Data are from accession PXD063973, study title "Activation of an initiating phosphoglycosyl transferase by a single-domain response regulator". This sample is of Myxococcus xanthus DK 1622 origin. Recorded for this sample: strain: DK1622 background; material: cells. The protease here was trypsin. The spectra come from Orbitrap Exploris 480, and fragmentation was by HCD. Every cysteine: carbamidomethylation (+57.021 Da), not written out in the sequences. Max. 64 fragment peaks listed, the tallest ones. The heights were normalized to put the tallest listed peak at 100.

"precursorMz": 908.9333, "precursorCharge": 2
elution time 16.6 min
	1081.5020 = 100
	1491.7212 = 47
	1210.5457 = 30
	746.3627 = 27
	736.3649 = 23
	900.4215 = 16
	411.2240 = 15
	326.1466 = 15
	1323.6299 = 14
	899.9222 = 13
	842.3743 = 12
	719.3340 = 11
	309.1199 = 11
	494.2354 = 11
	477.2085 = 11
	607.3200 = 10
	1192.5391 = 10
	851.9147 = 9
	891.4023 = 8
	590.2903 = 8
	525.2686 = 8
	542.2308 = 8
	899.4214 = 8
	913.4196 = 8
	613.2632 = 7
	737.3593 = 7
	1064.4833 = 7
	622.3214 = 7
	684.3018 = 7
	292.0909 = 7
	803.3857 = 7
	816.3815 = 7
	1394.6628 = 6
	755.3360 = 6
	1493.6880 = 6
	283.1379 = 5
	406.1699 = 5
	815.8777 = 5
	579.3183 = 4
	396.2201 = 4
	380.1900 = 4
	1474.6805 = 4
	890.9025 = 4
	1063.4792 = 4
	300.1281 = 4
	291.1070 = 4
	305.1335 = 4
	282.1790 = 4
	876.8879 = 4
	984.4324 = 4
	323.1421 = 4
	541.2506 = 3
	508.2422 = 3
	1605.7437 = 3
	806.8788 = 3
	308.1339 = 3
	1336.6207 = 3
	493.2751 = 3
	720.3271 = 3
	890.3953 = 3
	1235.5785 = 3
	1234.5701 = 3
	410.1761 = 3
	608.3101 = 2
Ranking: {"NPNPALEPAASAAANQGSH": "near certain, 99%"}
Mods: none
Formula: C75H117N25O28
Theoretical neutral mass: 1815.8500 Da
Protein match: Molybdopterin oxidoreductase, iron-sulfur binding subunit (MXAN_6079, Q1CZF9)
Protein's organism: Myxococcus xanthus
Neutral mass: 1815.852 Da
Assigned peaks: internal-PAL 282.1790, internal-NPA 283.1379, y3 300.1281, b3-H2O 308.1339, b3-NH3 309.1199, b3 326.1466, internal-PNPA 380.1900, b4-NH3 406.1699, y4-H2O 410.1761, internal-PALE 411.2240, b5-NH3 477.2085, internal-PNPAL 493.2751, b5 494.2354, y12²⁺ 541.2506, y5 542.2308, b6-NH3 590.2903, b6 607.3200, y6 613.2632, internal-PNPALE 622.3214, y7 684.3018, b7-NH3 719.3340, b7 736.3649, y16-H2O²⁺ 737.3593, y16²⁺ 746.3627, y8 755.3360, y17²⁺ 803.3857, b8-NH3 816.3815, y9 842.3743, y18²⁺ 851.9147, prec-H2O²⁺ 899.9222, prec-NH3²⁺ 900.4215, y10 913.4196, y12-H2O 1063.4792, y12-NH3 1064.4833, y12 1081.5020, y13-H2O 1192.5391, y13 1210.5457, y14 1323.6299, y15 1394.6628, y16-NH3 1474.6805, y16 1491.7212, y17 1605.7437